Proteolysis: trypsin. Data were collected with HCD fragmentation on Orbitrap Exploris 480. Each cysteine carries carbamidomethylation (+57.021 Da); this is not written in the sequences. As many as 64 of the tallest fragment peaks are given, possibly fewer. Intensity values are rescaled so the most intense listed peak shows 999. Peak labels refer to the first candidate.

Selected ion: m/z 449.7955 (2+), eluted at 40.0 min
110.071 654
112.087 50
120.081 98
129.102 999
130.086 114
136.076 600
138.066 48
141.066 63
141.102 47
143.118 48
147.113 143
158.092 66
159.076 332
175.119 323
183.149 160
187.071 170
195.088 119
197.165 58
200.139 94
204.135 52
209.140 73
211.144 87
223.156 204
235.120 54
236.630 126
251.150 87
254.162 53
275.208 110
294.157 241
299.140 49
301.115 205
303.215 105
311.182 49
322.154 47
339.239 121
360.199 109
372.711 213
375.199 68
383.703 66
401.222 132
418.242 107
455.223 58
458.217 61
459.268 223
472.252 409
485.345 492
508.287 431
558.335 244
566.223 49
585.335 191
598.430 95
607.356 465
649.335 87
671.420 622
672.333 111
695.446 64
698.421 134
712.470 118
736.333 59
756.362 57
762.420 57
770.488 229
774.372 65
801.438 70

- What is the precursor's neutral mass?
  By the relation M = (m/z − 1.00728) × 2, M is 897.576 Da.

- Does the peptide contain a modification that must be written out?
  The answer is no.

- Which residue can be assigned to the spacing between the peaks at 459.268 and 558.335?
  The two peaks differ by 99.067; this matches valine (V), residue mass 99.068.

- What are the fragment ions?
  - 175.119: y1
- 360.199: y4
- 459.268: y5
- 558.335: y6
- 671.420: y7
- 770.488: y8
- 158.092: y1-NH3
- 211.144: b2-NH3
- 112.087: immonium R-NH3

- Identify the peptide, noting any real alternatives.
  KVLVVGAGR (prob. 0.99)
Likely interfering peptide: DANIPLKK (2+), giving y1 147.113, b2 187.071, y2 275.208, b3 301.115, y4 485.345, y5 598.430, y6 712.470